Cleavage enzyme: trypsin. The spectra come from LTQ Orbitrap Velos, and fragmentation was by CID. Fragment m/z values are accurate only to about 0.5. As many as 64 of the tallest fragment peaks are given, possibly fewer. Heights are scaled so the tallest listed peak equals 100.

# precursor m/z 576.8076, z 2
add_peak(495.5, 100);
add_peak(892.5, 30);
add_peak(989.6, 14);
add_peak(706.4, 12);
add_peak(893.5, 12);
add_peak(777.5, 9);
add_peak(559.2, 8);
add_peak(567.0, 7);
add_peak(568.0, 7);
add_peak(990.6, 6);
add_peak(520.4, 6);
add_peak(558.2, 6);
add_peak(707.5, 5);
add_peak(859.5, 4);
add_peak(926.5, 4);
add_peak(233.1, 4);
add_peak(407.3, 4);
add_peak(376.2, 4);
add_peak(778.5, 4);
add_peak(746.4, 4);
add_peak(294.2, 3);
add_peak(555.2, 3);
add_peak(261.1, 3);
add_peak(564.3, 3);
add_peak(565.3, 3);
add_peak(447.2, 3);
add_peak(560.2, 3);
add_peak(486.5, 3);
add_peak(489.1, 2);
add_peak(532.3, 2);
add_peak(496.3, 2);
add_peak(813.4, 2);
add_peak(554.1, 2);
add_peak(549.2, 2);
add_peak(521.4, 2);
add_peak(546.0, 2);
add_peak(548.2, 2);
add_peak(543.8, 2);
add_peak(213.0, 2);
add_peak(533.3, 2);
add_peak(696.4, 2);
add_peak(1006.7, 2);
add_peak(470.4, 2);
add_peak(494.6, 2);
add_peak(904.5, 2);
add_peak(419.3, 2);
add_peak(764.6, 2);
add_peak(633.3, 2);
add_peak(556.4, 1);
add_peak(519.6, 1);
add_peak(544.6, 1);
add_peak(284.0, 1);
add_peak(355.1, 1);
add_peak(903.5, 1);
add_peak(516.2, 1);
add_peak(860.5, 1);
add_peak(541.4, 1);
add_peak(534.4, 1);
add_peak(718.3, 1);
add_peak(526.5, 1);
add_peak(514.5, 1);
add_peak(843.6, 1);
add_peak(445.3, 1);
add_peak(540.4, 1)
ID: YPDAWLLFK
Probability: 99%
PTMs: none | Share of listed intensity explained: 69% | Cleavages seen: 7 of 8 | Neutral mass: 1151.601 Da | Residues whose order the peaks leave open: F8-K9
Assignments: 495.5 = y8^2, 892.5 = y7, 989.6 = y8, 706.4 = y5, 893.5 = y7 iso1, 777.5 = y6, 990.6 = y8 iso1, 520.4 = y4, 707.5 = y5 iso1, 859.5 = b7, 233.1 = a2, 407.3 = y3, 376.2 = b3, 778.5 = y6 iso1, 746.4 = b6, 294.2 = y2, 261.1 = b2, 447.2 = b4, 521.4 = y4 iso1, 860.5 = b7 iso1